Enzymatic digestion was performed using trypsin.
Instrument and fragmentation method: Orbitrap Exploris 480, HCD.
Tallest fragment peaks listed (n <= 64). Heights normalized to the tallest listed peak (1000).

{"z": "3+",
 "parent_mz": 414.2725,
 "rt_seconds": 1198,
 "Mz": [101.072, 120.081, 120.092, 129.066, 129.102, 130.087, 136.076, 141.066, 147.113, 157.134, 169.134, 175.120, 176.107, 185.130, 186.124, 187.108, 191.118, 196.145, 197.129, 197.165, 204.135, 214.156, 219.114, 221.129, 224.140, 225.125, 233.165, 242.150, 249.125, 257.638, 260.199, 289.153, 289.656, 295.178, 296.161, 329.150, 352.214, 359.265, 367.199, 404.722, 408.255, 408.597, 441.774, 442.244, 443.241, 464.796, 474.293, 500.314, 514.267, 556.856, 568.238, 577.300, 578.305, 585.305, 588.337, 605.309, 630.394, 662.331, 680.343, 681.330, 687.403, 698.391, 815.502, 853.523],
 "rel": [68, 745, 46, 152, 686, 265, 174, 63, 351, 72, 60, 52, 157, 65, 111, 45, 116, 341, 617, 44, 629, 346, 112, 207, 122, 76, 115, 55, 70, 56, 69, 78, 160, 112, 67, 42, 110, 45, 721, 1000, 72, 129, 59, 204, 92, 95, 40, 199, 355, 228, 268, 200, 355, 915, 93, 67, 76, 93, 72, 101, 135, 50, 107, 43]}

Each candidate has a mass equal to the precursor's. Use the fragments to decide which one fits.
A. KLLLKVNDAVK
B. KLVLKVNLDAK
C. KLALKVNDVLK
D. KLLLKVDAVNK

Selected: C, KLALKVNDVLK. Per candidate, the matched b and y ions number 3 for A, 3 for B, 12 for C and 3 for D.

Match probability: 99%
Fragment annotation:
* 147.113 = y1 +K
* 260.199 = y2 +L
* 359.265 = y3 +V
* 474.293 = y4 +D
* 588.337 = y5 +N
* 687.403 = y6 +V
* 815.502 = y7 +K
* 408.255 = y7++
* 464.796 = y8++ +L
* 500.314 = y9++ +A
* 556.856 = y10++ +L
* 441.774 = b8++
* 129.102 = y1-H2O
* 130.087 = y1-NH3
* 408.597 = precursor-NH3+++
Further peaks fit a co-eluting peptide: QIAFYGK, charge 2, m/z 413.73; its peaks: y2 204.135, b2 242.150, y3 367.199, y4 514.267, y5 585.305, b6 680.343, y6 698.391